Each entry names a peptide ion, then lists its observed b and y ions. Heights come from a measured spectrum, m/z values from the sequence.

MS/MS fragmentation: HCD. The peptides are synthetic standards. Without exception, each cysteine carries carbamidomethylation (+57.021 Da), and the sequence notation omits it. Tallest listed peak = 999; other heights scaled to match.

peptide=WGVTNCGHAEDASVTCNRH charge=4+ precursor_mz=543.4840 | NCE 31
156.08 167 y1
244.11 291 b2
293.63 58 y4++
312.18 30 y2
343.18 28 b3
344.15 425 y5++
393.69 97 y6++
426.22 170 y3
437.20 82 y7++
466.21 74 y12+++
472.72 78 y8++
485.21 34 y13+++
530.24 40 y9++
538.56 70 y14+++
576.57 108 y15+++
586.25 503 y4
594.76 31 y10++
610.25 409 y16+++
614.25 31 b11++
630.28 114 y11++
643.28 126 y17+++
662.28 195 y18+++
687.30 999 y5
698.80 86 y12++
727.32 159 y13++
786.37 157 y6
807.33 131 y14++
864.35 165 y15++
873.40 136 y7
914.88 319 y16++
944.44 48 y8
1059.46 41 y9
1112.46 37 b10
1188.51 35 y10
1259.54 30 y11

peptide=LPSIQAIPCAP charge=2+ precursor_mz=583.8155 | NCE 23
116.07 724 y1
187.11 176 y2
444.19 693 y4
610.36 248 b6
723.44 999 b7
980.52 200 b9
1051.56 746 b10

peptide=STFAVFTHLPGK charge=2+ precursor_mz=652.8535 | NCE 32
147.11 92 y1
189.09 219 b2
204.13 146 y2
301.19 999 y3
326.69 10 y6++
336.16 317 b3
400.23 43 y7++
407.19 412 b4
414.27 198 y4
449.76 104 y8++
485.28 111 y9++
506.26 72 b5
551.33 119 y5
558.81 197 y10++
609.34 33 y11++
652.38 224 y6
754.38 22 b7
799.45 519 y7
891.44 68 b8
898.51 307 y8
969.55 249 y9
1004.52 106 b9
1101.57 4 b10
1116.62 110 y10
1158.59 9 b11

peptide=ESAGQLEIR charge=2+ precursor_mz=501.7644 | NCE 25
175.12 276 y1
217.08 145 b2
265.67 3 y4++
288.12 29 b3
288.20 480 y2
329.70 95 y5++
345.14 13 b4
358.21 91 y6++
393.73 166 y7++
417.25 716 y3
437.24 65 y8++
473.20 24 b5
530.33 999 y4
586.28 13 b6
658.39 181 y5
715.41 425 y6
786.45 274 y7
828.41 4 b8
873.48 40 y8

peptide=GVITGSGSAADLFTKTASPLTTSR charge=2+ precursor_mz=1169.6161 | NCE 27
175.12 176 y1
262.15 100 y2
270.18 88 b3
363.20 156 y3
371.23 150 b4
428.25 49 b5
464.25 196 y4
515.28 71 b6
572.30 65 b7
659.34 99 b8
674.38 790 y6
730.37 157 b9
761.42 569 y7
801.41 190 b10
832.45 428 y8
840.45 68 y16++
883.97 125 y17++
912.48 246 y18++
916.44 489 b11
933.50 871 y9
955.99 162 y19++
984.51 420 y20++
1029.52 168 b12
1035.03 999 y21++
1061.59 392 y10
1091.57 614 y22++
1162.64 757 y11
1176.59 172 b13
1277.64 119 b14
1309.71 530 y12
1405.73 144 b15
1422.80 862 y13
1506.78 158 b16
1537.82 354 y14
1577.82 234 b17
1608.86 322 y15
1664.85 250 b18
1679.90 157 y16
1766.93 94 y17
1823.95 115 y18
1968.00 102 y20
1976.03 47 b21

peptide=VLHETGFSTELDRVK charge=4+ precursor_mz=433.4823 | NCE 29
147.11 294 y1
201.64 36 y3++
246.18 38 y2
315.70 127 y5++
350.22 239 b3
380.22 163 y6++
402.28 262 y3
430.75 442 y7++
474.26 811 y8++
479.26 130 b4
506.92 274 y13+++
517.31 614 y4
544.62 175 y14+++
547.80 65 y9++
576.31 220 y10++
580.31 40 b5
626.83 42 y11++
630.39 999 y5
637.33 454 b6
691.35 176 y12++
759.44 625 y6
784.40 64 b7
860.48 206 y7
947.52 229 y8

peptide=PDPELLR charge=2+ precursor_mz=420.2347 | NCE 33
175.12 209 y1
213.09 230 b2
288.20 45 y2
314.19 270 y5++
401.29 154 y3
530.33 148 y4
627.38 999 y5
742.41 149 y6

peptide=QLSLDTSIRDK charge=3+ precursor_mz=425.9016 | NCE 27
147.11 70 y1
242.15 39 b2
262.14 21 y2
266.17 21 y4++
309.68 108 y5++
329.18 15 b3
360.21 537 y6++
417.72 816 y7++
474.26 339 y8++
507.78 10 b9++
517.78 999 y9++
531.32 176 y4
557.29 31 b5
565.30 99 b10++
574.32 101 y10++
618.36 332 y5
719.40 203 y6
834.43 310 y7
947.52 15 y8
1034.55 8 y9

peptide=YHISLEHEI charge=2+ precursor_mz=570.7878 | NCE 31
132.10 21 y1
261.14 20 y2
301.13 999 b2
398.20 254 y3
414.21 252 b3
440.72 194 b7++
489.26 253 y8++
501.25 26 b4
505.24 110 b8++
527.25 61 y4
614.33 14 b5
640.33 43 y5
727.36 306 y6
743.37 200 b6
840.45 363 y7
880.43 33 b7
977.51 17 y8

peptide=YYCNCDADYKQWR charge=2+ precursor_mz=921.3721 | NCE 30
175.12 62 y1
327.13 102 b2
361.20 211 y2
487.16 201 b3
489.26 343 y3
617.35 98 y4
758.31 999 y11++
780.42 419 y5
839.84 367 y12++
966.48 252 y7
1081.51 302 y8
1241.54 273 y9
1355.58 291 y10

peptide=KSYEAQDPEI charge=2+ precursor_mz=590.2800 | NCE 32
132.10 296 y1
216.13 30 b2
261.14 37 y2
354.17 23 b6++
358.20 378 y3
379.20 39 b3
411.69 44 b7++
460.21 57 b8++
473.22 88 y4
508.24 120 b4
579.28 137 b5
707.34 192 b6
822.36 999 b7
919.42 27 b8
1048.46 359 b9

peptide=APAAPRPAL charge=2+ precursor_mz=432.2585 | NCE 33
132.10 12 y1
169.10 387 b2
240.13 264 b3
277.18 24 y5++
300.19 50 y3
311.17 46 b4
312.70 4 y6++
331.19 11 b7++
396.74 323 y8++
456.29 22 y4
553.35 643 y5
564.33 13 b6
624.38 473 y6
661.38 9 b7
695.42 999 y7
732.42 4 b8
792.47 111 y8

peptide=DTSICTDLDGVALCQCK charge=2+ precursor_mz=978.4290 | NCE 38
147.11 79 y1
217.08 221 b2
304.11 196 b3
307.14 718 y2
417.20 352 b4
435.20 228 y3
577.23 112 b5
595.23 999 y4
708.32 535 y5
779.35 814 y6
878.42 75 y7
935.44 458 y8
1050.47 234 y9
1163.55 141 y10
1278.58 87 y11
1379.63 77 y12
1539.66 46 y13